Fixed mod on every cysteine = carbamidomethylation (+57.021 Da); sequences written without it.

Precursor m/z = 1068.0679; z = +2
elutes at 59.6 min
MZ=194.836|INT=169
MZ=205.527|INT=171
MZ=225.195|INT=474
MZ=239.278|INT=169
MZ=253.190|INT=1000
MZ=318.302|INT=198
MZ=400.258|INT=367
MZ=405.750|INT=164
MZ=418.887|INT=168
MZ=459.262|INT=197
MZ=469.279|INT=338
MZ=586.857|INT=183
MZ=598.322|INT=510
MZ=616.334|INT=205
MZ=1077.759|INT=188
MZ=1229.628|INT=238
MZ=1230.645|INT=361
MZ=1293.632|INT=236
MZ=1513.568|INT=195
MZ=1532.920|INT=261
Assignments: 225.195 is a2, 253.190 is b2, 400.258 is b3, 469.279 is b4-H2O, 598.322 is b5-H2O, 616.334 is b5, 1293.632 is y11
Possible peptides:
* (+26)-LLFSEILPEM(ox)FLLASQNK	40%

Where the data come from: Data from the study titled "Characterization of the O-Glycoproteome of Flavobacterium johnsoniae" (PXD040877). Sample: Flavobacterium johnsoniae UW101. Recorded for this sample: strain: UW101; material: soluble fraction; extract: SDS-PAGE gel bands, trypsin digest. Digest: trypsin. The data come from Orbitrap Fusion Lumos.